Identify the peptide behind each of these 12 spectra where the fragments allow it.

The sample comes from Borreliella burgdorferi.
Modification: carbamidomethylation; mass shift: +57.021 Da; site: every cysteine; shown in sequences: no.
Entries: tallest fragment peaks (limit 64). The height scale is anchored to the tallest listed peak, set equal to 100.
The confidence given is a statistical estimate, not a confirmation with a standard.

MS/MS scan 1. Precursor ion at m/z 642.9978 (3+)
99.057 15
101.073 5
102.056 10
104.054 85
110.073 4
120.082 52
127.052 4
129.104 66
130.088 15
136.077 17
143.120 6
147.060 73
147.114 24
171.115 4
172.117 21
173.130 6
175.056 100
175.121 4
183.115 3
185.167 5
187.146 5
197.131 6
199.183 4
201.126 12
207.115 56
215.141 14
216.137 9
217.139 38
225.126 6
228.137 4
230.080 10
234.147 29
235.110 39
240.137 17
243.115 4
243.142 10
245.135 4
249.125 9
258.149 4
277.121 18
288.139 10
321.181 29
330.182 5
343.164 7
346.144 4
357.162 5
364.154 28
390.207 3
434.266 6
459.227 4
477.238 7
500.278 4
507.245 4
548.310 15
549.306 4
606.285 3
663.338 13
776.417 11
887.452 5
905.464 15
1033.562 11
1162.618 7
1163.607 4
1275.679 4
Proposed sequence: [+42.0106]-MISFELEKEIDNLSSK as its M+2 isotope
How sure: secure, 99%
Order not fixed by the main ion series: M1-L6
Assignments: {"102.056": "imm(E)", "104.054": "imm(M)", "120.082": "imm(F)", "129.104": "y1-18", "130.088": "y1-17", "147.114": "y1", "216.137": "y2-18", "234.147": "y2", "321.181": "y3", "343.164": "int IDN", "346.144": "int SFE-18", "364.154": "int SFE", "390.207": "int FEL", "434.266": "y4", "477.238": "int ISFE", "500.278": "int ELEK", "548.310": "y5", "549.306": "y5 isotope", "663.338": "y6", "776.417": "y7", "887.452": "y8-18", "905.464": "y8", "1033.562": "y9", "1162.618": "y10", "1163.607": "y10 isotope"}

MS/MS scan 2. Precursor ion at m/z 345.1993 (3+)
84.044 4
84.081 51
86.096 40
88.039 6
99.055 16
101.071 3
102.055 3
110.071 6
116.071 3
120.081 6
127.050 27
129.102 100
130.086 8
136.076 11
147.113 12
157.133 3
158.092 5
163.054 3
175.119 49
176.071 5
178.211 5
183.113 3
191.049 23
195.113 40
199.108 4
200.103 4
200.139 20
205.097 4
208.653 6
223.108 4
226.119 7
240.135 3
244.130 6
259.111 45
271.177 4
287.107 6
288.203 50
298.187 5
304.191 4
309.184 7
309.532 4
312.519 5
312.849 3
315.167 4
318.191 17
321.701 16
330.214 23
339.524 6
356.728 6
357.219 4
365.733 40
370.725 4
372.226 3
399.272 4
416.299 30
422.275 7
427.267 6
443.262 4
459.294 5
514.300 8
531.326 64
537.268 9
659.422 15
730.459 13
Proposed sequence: [+42.0106]-M[+15.9949]IAKDKIR as its M+1 isotope
How sure: probable, 90%
Order not fixed by the main ion series: none
Assignments: {"84.081": "imm(K-17)", "86.096": "imm(L/I)", "88.039": "imm(D)", "158.092": "y1-17", "175.119": "y1", "200.139": "y3-17^2", "208.653": "y3^2", "244.130": "int KD", "271.177": "y2-17", "288.203": "y2", "315.167": "int AKD", "321.701": "y5-17^2", "330.214": "y5^2", "356.728": "y6-18^2", "357.219": "y6-17^2", "365.733": "y6^2", "372.226": "int KDK", "399.272": "y3-17", "416.299": "y3", "422.275": "y7^2", "443.262": "int AKDK", "514.300": "y4-17", "531.326": "y4", "659.422": "y5", "730.459": "y6"}

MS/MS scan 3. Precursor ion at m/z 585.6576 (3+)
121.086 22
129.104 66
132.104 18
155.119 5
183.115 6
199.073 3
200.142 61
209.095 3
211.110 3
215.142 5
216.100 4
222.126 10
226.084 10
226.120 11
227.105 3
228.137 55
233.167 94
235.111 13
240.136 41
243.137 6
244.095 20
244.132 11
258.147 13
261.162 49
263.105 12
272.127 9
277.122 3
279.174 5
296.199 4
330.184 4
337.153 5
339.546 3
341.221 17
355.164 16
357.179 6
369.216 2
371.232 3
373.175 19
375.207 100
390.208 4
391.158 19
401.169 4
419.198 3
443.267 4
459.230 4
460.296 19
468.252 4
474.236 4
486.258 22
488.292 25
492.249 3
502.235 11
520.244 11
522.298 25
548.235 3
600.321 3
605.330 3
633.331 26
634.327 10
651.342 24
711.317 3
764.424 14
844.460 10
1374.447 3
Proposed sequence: not identified

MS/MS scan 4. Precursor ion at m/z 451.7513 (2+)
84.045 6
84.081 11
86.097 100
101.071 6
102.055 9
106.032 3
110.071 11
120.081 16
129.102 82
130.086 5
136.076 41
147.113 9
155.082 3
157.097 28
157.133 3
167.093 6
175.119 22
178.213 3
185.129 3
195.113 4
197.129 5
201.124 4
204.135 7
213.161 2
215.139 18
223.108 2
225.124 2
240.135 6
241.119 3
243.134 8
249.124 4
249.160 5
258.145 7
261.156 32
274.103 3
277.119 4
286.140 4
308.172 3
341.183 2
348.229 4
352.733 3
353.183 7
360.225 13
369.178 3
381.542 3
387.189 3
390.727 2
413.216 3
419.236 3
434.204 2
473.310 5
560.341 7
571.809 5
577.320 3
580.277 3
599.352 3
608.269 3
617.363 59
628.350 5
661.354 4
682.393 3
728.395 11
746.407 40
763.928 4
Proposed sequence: [+42.0106]-LEGSLVGGK as its M+1 isotope
How sure: probable, 90%
Order not fixed by the main ion series: none
Assignments: {"84.045": "imm(E-18)", "84.081": "imm(K-17)", "86.097": "imm(L/I)", "102.055": "imm(E)", "129.102": "y1-18", "130.086": "y1-17", "147.113": "y1", "157.097": "int VG", "201.124": "int SL", "204.135": "y2", "213.161": "int LV", "240.135": "int GSL-18", "258.145": "int GSL", "261.156": "y3", "274.103": "int EGS", "360.225": "y4", "387.189": "int EGSL", "473.310": "y5", "560.341": "y6", "599.352": "y7-18", "617.363": "y7", "728.395": "y8-18", "746.407": "y8"}

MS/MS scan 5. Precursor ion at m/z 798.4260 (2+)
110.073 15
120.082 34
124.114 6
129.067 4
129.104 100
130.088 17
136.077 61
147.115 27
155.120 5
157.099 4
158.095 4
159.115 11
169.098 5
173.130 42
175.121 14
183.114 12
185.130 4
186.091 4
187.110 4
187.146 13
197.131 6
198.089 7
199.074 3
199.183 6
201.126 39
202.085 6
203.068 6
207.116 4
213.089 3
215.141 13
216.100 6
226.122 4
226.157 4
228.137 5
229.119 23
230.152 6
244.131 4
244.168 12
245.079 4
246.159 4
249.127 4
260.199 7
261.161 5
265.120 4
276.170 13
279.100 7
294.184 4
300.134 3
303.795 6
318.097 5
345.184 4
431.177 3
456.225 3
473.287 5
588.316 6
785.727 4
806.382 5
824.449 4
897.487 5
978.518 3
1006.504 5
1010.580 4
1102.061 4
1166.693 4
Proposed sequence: unidentified

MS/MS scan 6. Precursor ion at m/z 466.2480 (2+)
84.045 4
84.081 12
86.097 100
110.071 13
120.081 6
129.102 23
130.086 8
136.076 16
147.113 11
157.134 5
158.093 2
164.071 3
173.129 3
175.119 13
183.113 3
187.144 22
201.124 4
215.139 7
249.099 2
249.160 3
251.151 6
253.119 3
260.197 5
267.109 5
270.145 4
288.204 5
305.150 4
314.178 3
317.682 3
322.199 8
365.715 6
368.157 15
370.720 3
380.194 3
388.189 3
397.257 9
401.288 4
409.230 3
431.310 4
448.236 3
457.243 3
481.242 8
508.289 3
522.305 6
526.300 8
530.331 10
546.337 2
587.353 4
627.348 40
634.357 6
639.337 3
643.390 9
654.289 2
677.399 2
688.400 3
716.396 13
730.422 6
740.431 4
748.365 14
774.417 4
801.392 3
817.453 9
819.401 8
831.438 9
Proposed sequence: NETAN[+0.9840]ILR
How sure: secure, 99%
Order not fixed by the main ion series: A4-N5
Assignments: {"84.045": "imm(E-18)", "86.097": "imm(L/I)", "158.093": "y1-17", "175.119": "y1", "288.204": "y2", "401.288": "y3", "409.230": "y7^2", "457.243": "precursor-18^2", "587.353": "y5", "688.400": "y6"}

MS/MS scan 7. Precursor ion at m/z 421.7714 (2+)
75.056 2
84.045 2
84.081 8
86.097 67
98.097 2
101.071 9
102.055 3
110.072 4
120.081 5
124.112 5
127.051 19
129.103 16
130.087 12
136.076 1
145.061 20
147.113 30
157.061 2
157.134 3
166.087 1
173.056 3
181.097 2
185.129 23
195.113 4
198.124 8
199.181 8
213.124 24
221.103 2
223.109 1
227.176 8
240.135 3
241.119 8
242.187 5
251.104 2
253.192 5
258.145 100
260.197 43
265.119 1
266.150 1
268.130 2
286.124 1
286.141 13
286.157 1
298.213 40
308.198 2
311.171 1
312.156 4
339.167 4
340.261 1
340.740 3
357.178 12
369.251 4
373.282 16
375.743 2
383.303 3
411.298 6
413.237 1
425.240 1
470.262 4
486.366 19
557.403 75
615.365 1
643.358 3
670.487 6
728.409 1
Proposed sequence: [+42.0106]-EIAIIIK as its M+1 isotope
How sure: probable, 90%
Order not fixed by the main ion series: none
Assignments: {"84.045": "imm(E-18)", "84.081": "imm(K-17)", "86.097": "imm(L/I)", "102.055": "imm(E)", "129.103": "y1-18", "130.087": "y1-17", "147.113": "y1", "242.187": "y2-18", "260.197": "y2", "298.213": "int IAI", "340.261": "int III", "373.282": "y3", "411.298": "int IAII", "486.366": "y4", "557.403": "y5", "670.487": "y6"}

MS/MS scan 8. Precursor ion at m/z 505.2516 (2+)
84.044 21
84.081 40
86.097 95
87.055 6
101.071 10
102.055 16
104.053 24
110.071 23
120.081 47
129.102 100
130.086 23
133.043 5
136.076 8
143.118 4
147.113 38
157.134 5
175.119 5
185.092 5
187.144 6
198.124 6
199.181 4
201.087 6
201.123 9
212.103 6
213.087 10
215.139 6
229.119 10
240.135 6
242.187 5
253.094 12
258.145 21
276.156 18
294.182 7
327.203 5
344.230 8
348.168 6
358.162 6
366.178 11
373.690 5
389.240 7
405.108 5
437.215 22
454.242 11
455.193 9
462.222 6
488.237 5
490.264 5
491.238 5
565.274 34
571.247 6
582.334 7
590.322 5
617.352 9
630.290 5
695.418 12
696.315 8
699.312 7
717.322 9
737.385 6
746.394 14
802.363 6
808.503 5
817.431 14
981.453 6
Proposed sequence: [+42.0106]-M[+15.9949]AEIDLEK as its M+3 isotope
How sure: probable, 90%
Order not fixed by the main ion series: I4-D5
Assignments: {"84.044": "imm(E-18)", "84.081": "imm(K-17)", "86.097": "imm(L/I)", "102.055": "imm(E)", "104.053": "imm(M)", "129.102": "y1-18", "130.086": "y1-17", "147.113": "y1", "258.145": "y2-18", "276.156": "y2", "358.162": "int EID", "389.240": "y3", "617.352": "y5", "746.394": "y6", "817.431": "y7"}

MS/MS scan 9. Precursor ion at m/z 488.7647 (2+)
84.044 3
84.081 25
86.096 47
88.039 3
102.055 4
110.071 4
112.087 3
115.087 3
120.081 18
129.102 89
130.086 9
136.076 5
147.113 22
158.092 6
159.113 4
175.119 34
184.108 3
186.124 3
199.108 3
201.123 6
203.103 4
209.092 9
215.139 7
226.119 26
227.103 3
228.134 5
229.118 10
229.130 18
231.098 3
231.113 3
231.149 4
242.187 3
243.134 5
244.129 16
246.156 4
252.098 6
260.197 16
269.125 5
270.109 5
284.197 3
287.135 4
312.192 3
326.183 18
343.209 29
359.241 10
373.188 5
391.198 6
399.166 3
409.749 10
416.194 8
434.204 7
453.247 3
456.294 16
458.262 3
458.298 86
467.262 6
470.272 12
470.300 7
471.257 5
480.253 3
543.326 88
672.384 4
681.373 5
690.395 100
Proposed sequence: [+42.0106]-DKFSIPAR as its M+1 isotope
How sure: probable, 90%
Order not fixed by the main ion series: none
Assignments: {"84.081": "imm(K-17)", "86.096": "imm(L/I)", "88.039": "imm(D)", "112.087": "imm(R-17)", "120.081": "imm(F)", "158.092": "y1-17", "175.119": "y1", "201.123": "int SI", "229.130": "y2-17", "246.156": "y2", "326.183": "y3-17", "343.209": "y3", "409.749": "y7^2", "456.294": "y4", "543.326": "y5", "672.384": "y6-18", "690.395": "y6"}

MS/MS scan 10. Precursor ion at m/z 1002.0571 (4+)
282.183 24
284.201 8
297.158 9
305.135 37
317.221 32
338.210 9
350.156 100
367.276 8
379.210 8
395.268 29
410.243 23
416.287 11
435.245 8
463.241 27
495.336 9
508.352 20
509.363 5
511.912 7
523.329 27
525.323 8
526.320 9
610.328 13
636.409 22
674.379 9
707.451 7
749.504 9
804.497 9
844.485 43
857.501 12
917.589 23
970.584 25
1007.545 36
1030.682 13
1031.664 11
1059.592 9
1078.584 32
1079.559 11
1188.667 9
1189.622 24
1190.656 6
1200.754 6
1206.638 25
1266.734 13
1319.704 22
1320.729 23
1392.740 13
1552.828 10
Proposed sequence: no reliable match

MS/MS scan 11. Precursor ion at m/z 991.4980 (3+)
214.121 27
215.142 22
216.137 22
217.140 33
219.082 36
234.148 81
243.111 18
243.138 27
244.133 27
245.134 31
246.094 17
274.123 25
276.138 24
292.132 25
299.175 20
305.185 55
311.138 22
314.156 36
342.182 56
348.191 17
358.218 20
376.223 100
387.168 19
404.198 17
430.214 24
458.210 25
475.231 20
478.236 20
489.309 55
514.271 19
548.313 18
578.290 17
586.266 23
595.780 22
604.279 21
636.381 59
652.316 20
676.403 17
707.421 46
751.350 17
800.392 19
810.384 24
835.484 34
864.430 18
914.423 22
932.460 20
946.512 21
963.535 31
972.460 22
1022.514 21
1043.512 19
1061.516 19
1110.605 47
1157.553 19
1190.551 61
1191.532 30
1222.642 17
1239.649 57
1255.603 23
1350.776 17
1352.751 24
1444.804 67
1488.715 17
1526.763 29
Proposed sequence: MSISGVNKDEELANMIEFQQAFIAASK as its M+1 isotope
How sure: probable, 90%
Order not fixed by the main ion series: M1-S2, I3-D9, A13-N14, S26-K27
Assignments: {"214.121": "int VN", "215.142": "int EL-28", "216.137": "y2-18", "217.140": "int MI-28", "219.082": "b2", "234.148": "y2", "243.138": "int EL", "244.133": "int KD", "245.134": "int MI", "246.094": "int NM", "276.138": "int FQ", "299.175": "int LAN", "305.185": "y3", "314.156": "b3-18", "358.218": "y4-18", "376.223": "y4", "404.198": "int FQQ", "430.214": "int LANM", "458.210": "b5-18", "475.231": "int FQQA", "489.309": "y5", "595.780": "b11^2", "636.381": "y6", "652.316": "b12^2", "707.421": "y7", "810.384": "b15^2", "835.484": "y8", "932.460": "b9", "946.512": "y9-17", "963.535": "y9", "1061.516": "b10", "1110.605": "y10", "1190.551": "b11", "1239.649": "y11", "1352.751": "y12", "1488.715": "b14"}

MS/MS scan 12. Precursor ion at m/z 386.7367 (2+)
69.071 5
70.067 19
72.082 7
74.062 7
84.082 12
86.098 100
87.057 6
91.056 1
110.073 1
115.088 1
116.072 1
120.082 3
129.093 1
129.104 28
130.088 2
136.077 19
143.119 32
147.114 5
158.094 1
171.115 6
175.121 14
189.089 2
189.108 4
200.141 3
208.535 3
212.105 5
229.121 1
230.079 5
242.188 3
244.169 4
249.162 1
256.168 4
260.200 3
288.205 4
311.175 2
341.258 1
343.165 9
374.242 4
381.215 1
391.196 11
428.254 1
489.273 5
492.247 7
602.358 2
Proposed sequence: KIAN[+0.9840]TPK
How sure: probable, 95%
Order not fixed by the main ion series: K1-I2, A3-N4
Assignments: {"70.067": "imm(P)", "74.062": "imm(T)", "84.082": "imm(K-17)", "86.098": "imm(L/I)", "129.104": "y1-18", "130.088": "y1-17", "147.114": "y1", "242.188": "b2", "244.169": "y2", "428.254": "b4"}